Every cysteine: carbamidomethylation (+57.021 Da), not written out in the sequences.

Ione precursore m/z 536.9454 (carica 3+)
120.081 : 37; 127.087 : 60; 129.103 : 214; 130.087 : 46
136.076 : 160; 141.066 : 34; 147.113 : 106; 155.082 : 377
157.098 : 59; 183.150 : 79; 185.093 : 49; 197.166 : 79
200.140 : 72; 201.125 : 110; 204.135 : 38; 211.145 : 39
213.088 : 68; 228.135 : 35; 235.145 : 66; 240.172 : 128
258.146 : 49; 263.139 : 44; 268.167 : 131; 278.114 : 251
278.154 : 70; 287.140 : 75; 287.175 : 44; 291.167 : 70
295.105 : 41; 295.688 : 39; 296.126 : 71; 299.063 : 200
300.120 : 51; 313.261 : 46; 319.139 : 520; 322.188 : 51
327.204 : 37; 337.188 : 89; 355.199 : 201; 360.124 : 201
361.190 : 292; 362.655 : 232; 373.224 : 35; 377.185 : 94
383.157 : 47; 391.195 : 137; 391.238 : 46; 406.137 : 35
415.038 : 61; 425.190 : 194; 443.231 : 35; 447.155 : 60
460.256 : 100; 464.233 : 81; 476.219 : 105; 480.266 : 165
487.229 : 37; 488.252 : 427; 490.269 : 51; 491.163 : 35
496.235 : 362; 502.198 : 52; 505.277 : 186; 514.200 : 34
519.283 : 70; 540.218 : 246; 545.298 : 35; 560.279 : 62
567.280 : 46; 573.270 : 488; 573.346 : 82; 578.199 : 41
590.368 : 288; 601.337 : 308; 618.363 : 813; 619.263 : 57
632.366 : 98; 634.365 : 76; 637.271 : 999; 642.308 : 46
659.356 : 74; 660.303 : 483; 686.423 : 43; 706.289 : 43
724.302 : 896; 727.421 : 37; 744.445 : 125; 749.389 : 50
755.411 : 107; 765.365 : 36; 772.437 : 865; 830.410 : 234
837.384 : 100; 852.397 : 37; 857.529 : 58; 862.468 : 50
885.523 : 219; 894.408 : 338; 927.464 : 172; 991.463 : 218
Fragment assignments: 147.113 y1 | 278.154 y2 | 425.190 y3 | 540.218 y4 | 637.271 y5 | 319.139 y5^2 | 724.302 y6 | 362.655 y6^2 | 837.384 y7 | 894.408 y8 | 991.463 y9 | 496.235 y9^2 | 391.238 b3 | 505.277 b4 | 618.363 b5 | 772.437 b7 | 885.523 b8 | 129.103 y1-H2O | 130.087 y1-NH3 | 361.190 y3-CH4SO | 476.219 y4-CH4SO | 573.270 y5-CH4SO | 619.263 y5-H2O | 287.140 y5-CH4SO^2 | 660.303 y6-CH4SO | 706.289 y6-H2O | 830.410 y8-CH4SO | 927.464 y9-CH4SO | 464.233 y9-CH4SO^2 | 487.229 y9-H2O^2 | 211.145 b2-NH3 | 373.224 b3-H2O | 488.252 b4-NH3 | 601.337 b5-NH3 | 755.411 b7-NH3 | 590.368 a5 | 744.445 a7 | 857.529 a8 | 127.087 PG-CO internal | 155.082 PG internal | 157.098 SP-CO internal | 185.093 SP internal | 200.140 NI-CO internal | 201.125 IS internal | 213.088 PD internal | 228.135 NI internal | 235.145 VY-CO internal | 258.146 GIS internal | 263.139 VY internal | 268.167 IPG internal | 278.114 YN internal | 300.120 SPD internal | 355.199 PGIS internal | 360.124 PDM(ox) internal | 377.185 VYN internal | 447.155 SPDM(ox) internal | 490.269 VYNI internal | 491.163 PDM(ox)M internal | 567.280 PGISPD internal | 136.076 immonium Y
Best match: KVYNIPGISPDM(ox)MK (prob. 0.90); or KVYNIPGISPDMM(ox)K (prob. 0.05)
Modifications: oxidation on M12; Chemical formula: C71H117N17O21S2; Mass error: +5.7 ppm; Intensity explained: 83%; Protein match: Kelch-like protein 10 (KLHL10, Q6JEL2); Location: 78-91; Protein's organism: Homo sapiens; Measured neutral mass: 1607.814 Da

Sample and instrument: The sample was taken from Homo sapiens. Cleaved with trypsin. The method of fragmentation was HCD.